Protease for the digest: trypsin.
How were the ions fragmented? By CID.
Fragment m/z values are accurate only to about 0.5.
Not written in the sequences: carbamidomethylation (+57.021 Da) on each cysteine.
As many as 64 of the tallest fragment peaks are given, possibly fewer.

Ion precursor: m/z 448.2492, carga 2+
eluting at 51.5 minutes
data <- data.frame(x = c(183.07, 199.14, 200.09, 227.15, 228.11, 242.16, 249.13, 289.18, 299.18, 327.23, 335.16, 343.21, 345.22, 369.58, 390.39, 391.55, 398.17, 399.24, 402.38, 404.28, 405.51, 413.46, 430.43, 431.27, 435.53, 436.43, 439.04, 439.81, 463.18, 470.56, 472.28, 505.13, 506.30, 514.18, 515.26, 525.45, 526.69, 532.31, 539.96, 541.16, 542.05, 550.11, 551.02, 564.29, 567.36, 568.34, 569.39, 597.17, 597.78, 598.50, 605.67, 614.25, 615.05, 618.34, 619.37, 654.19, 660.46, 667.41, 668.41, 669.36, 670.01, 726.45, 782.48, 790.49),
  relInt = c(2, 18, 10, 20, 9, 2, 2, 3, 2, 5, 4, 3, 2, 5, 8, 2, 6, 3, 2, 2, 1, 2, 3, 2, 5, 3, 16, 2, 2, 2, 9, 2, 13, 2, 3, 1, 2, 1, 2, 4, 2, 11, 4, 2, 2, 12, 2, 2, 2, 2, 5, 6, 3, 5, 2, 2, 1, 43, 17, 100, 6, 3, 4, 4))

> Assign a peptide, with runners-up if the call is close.
ILYYTGR(+10) (99%)

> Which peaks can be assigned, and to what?
y2 242.16, y3 343.21, y4 506.30, y5 669.36, y5^2+ 335.16, y6 782.48, b2 227.15, b3 390.39, a2 199.14, parent-18^2+ 439.04, b3 M+1 391.55

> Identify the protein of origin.
Elongation factor G (fusA, A6QEJ9), residues 30 to 36.

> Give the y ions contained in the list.
y2, y3, y4, y5 and y6.